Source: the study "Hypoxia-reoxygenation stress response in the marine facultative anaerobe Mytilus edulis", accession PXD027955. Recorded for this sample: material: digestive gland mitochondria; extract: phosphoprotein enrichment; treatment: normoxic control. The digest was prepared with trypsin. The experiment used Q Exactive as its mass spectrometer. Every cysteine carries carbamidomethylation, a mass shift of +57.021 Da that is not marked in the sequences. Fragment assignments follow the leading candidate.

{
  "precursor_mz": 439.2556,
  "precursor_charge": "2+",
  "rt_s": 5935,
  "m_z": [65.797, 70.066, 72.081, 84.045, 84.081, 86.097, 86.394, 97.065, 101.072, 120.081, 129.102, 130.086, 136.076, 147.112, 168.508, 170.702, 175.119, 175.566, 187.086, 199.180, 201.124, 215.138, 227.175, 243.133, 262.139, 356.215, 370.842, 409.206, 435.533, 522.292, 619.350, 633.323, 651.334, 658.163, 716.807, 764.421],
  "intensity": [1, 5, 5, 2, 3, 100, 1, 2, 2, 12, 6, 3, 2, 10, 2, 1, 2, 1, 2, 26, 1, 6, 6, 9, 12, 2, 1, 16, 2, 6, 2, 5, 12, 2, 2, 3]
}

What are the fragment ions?
* 147.112 = y1 +K
* 262.139 = y2 +D
* 409.206 = y3 +F
* 522.292 = y4 +L
* 651.334 = y5 +E
* 764.421 = y6 +L
* 227.175 = b2 +LL
* 356.215 = b3 +E
* 129.102 = y1-H2O
* 130.086 = y1-NH3
* 633.323 = y5-H2O
* 199.180 = a2
* 215.138 = internal LE-CO
* 243.133 = internal LE
* 84.045 = imm E-H2O
* 84.081 = imm K-NH3
* 86.097 = imm L/I
* 120.081 = imm F

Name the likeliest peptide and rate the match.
{"LLELFDK": "99%"}

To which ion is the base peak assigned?
Ion: imm L/I. m/z: 86.097. Corresponds to the immonium ion of leucine or isoleucine.

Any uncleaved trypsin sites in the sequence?
The peptide contains none.